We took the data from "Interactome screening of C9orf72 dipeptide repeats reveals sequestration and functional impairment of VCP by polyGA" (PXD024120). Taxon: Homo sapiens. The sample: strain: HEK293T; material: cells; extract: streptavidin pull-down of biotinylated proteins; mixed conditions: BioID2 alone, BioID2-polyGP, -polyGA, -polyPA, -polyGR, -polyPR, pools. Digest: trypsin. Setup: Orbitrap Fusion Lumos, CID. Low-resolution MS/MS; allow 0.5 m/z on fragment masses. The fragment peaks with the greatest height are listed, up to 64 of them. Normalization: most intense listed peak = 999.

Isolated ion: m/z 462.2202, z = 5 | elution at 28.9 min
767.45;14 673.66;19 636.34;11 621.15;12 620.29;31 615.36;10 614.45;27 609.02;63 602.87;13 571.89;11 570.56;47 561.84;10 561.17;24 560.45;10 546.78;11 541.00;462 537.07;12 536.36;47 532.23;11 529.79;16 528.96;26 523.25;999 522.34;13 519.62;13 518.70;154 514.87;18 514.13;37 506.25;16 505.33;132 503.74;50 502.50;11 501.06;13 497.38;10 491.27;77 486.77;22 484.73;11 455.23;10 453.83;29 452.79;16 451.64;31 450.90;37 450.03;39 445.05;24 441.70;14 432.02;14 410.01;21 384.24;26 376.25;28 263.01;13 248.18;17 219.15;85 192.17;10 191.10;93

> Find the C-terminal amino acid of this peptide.
K (lysine).

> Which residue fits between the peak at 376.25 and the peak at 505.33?
A difference of 129.08 is observed; it matches glutamate (E), residue mass 129.04.

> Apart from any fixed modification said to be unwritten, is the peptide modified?
Yes. What should be reported: a TMT 6/10/11-plex tag on K19.

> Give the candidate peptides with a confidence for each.
FAAGHDAEGSHSHVHFDEK[+229.1629]
Certainty: 99%
Not ruled out: none

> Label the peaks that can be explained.
y1 376.25 | y2 505.33 | y3 620.29 | y8++ 614.45 | b2 219.15 | b11++ 541.00 | a2 191.10 | y2 iso1 506.25 | y3 iso1 621.15

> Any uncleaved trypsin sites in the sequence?
No, none.

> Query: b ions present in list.
b2 and b11.

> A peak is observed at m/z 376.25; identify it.
The identity of the m/z 376.25 peak is y1: the last residue (K), charge 1+.

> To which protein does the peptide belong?
Adipose-secreted signaling protein (ADISSP, Q9GZN8), residues 17 to 35.